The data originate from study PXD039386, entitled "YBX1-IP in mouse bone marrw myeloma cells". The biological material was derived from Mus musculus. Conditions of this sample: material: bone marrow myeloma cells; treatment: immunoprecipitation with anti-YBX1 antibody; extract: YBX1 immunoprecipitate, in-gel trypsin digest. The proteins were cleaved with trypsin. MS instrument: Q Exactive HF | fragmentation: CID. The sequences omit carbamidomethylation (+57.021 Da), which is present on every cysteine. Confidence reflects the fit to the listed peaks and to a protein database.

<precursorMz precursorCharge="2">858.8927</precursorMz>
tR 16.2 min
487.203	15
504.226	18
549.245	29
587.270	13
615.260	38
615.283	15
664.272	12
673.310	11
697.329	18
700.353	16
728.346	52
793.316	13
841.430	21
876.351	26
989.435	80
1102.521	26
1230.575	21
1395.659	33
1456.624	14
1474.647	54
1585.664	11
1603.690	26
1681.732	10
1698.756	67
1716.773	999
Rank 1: LEELQDEYDFKCK - 0.90
Chemical formula: C75H113N17O27S
Mass error: -0.2 ppm
Explained intensity: 78%
Bond coverage: 5 of 12
From protein: Signal transducer and activator of transcription 1 (Stat1, P42225)
Measured neutral mass: 1715.771 Da
Specificity: one end was not made by the enzyme
Annotated peaks: 673.310 (y10^2+), 697.329 (y5), 700.353 (a6), 728.346 (b6), 989.435 (y7), 1456.624 (y11-H2O), 1474.647 (y11), 1585.664 (y12-H2O), 1603.690 (y12), 1716.773 (precursor)